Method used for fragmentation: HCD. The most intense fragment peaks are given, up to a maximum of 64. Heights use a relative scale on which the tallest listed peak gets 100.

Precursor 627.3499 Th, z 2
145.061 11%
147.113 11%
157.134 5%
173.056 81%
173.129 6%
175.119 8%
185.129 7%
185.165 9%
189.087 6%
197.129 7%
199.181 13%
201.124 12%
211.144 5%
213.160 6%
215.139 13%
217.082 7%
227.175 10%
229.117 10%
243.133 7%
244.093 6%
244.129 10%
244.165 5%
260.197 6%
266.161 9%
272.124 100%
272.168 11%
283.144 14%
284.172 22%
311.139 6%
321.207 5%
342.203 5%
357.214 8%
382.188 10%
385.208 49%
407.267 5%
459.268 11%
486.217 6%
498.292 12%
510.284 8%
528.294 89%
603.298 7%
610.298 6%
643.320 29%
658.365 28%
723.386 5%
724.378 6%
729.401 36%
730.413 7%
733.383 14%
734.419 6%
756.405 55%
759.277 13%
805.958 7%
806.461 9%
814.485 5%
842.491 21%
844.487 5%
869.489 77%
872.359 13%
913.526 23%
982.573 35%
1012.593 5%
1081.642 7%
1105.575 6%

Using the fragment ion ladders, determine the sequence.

With a charge of 2+, the precursor at m/z 627.3499 amounts to 1252.685 Da as a neutral molecule.

Here is the y series, read from the C-terminus and starting from water plus a proton (19.018):
y1 147.113: +128.095 = K
y2 284.172: +137.059 = H
y4 528.294: +244.122 = a mass that would fit F + P, or L/I + M
y5 643.320: +115.026 = D
y6 756.405: +113.085 = L/I
y7 869.489: +113.084 = L/I
y8 982.573: +113.084 = L/I
y9 1081.642: +99.069 = V
Remainder from the last y ion to MH+: 172.05 = a mass that would fit D + G

Stepping through the b ions from the N-terminus, beginning from a proton (1.007):
b 173.056: +172.049 = a mass that would fit D + G
b 272.124: +99.068 = V
b 385.208: +113.084 = L/I
b 498.292: +113.084 = L/I

So far the sequence reads (172.049 Da)VLLLD(244.122 Da)HK, with masses in place of the unread parts. L = Leu or Ile.

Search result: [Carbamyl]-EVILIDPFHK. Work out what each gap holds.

- [Carbamyl]-E: calculated 172.048, observed 172.049
- PF: calculated 244.121, observed 244.122
The peptide's calculated mass is 1252.682 Da.

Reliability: high, 99%
Fragment assignments:
145.061,a1
147.113,y1
173.056,b1
185.165,VI-CO internal
199.181,IL-CO internal
201.124,ID-CO internal
213.160,VI internal
227.175,IL internal
229.117,ID internal
244.129,a2
266.161,y2-H2O
272.124,b2
284.172,y2
342.203,LID internal
357.214,a3
382.188,PFH internal
385.208,b3
498.292,b4
510.284,y4-H2O
528.294,y4
643.320,y5
756.405,y6
869.489,y7
982.573,y8
1081.642,y9